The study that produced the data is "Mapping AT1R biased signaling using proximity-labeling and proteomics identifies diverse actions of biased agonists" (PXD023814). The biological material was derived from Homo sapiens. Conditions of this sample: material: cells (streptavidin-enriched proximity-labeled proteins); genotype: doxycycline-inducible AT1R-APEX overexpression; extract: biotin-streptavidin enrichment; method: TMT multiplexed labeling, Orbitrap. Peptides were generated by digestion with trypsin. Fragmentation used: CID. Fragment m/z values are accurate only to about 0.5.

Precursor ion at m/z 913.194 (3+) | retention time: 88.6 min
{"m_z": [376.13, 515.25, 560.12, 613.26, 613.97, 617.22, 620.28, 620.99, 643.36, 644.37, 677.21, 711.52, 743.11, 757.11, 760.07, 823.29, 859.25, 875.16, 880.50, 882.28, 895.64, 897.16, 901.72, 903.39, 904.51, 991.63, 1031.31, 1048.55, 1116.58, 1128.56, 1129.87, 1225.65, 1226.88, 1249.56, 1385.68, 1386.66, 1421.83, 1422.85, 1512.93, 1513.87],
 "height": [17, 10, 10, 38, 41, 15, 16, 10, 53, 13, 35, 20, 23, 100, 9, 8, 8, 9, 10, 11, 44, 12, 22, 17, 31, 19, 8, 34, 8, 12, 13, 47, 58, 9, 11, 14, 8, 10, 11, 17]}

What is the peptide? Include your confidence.
[TMT6plex]-SPPGPHGLGPLLC[Carbamidomethyl]PPGAFLPGLK[TMT6plex] (almost certain)

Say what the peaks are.
376.13 y1
643.36 y4
903.39 y6
1128.56 y9
1225.65 y10
613.26 y10^2
1385.68 y11
743.11 y20^3
859.25 b7
515.25 b9^2
620.28 b11^2
677.21 b12^2
757.11 b13^2
882.28 b16^2
991.63 b18^2
1048.55 b19^2
644.37 y4 isotope